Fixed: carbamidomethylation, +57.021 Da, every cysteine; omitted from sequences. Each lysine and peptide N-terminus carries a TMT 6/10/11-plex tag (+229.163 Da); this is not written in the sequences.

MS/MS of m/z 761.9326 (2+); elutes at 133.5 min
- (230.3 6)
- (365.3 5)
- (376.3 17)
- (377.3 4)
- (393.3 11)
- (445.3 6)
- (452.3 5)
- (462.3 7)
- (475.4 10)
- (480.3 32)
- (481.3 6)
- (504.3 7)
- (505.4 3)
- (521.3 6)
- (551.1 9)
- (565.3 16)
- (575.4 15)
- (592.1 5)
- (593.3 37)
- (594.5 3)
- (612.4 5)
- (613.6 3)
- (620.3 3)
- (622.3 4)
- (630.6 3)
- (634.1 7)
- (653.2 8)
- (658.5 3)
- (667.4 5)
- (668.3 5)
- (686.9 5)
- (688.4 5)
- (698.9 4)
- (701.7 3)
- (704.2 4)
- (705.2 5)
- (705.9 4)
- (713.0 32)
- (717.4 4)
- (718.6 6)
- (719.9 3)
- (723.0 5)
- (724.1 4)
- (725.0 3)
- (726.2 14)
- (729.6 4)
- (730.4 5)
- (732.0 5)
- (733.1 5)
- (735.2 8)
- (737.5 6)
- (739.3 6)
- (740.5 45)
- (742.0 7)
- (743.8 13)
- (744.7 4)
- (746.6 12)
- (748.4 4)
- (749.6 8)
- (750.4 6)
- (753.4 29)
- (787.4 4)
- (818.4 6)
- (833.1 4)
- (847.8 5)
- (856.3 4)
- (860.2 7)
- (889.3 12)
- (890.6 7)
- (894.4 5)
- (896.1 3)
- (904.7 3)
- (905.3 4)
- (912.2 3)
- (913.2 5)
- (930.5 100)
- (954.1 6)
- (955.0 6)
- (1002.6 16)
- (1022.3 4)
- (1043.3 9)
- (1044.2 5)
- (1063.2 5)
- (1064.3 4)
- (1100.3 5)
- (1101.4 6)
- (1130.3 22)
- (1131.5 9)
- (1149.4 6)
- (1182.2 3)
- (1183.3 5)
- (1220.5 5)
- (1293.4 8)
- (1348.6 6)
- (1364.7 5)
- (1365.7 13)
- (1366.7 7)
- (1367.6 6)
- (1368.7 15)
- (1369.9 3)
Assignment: YSIPQAIFAQR (99%)
PTMs: only the fixed ones
Molecular formula: C68[13C]4H112N17[15N]O18
Calculated monoisotopic mass: 1521.8507 Da
Precursor error: -0.0 ppm
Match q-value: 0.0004
Neutral mass: 1521.851 Da
Residues whose order the peaks leave open: P4-Q5, F8-Q10
Peak labels: y4 521.3; y8 930.5; y9 1043.3; y10 1130.3; b1 393.3; b2 480.3; b3 593.3; b5 818.4; b6 889.3; b7 1002.6; b10 1348.6; y4-NH3 504.3; y6-NH3 688.4; b2-H2O 462.3; b3-H2O 575.4; a1 365.3; a2 452.3; a3 565.3; b2 isotope 481.3; y4-NH3 isotope 505.4; b3 isotope 594.5; y9 isotope 1044.2; y10 isotope 1131.5

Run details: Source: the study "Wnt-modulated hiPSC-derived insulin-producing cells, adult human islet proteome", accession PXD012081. Organism(s): Homo sapiens. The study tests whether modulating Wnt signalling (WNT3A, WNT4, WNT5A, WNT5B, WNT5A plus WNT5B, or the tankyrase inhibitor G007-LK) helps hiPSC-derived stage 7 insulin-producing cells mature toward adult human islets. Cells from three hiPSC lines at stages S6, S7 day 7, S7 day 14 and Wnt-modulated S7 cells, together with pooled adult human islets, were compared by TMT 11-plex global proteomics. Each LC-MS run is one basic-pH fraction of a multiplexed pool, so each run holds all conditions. Experimental condition: run type: fraction series; material: hiPSC-derived pancreatic endocrine cells and adult pancreatic islets (mixed in TMT pool); extract: basic pH reversed-phase peptide fraction. Proteins were digested with trypsin. MS/MS on Orbitrap Fusion, fragmentation by CID. Expect fragment mass errors of up to 0.5 m/z.